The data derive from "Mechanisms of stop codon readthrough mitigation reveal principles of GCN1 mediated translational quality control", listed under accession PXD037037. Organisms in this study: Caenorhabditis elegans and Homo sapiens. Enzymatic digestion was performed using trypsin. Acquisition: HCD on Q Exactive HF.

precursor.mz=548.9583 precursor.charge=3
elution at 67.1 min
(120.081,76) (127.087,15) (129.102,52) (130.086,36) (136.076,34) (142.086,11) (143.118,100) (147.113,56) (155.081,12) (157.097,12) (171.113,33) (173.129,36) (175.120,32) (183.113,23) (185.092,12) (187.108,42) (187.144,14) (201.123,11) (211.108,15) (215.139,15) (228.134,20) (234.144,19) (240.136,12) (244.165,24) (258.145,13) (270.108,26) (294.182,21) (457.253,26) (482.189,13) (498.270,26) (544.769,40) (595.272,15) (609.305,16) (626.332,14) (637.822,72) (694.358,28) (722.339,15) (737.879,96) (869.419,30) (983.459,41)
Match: GISIK(cm)LQEEERER
Confidence: 0.40
Observed mass: 1643.853 Da
What each peak is:
143.118 → a2
171.113 → b2
175.120 → y1
240.136 → b3-H2O
258.145 → b3
544.769 → y8++
637.822 → y9++
694.358 → y10++
737.879 → y11++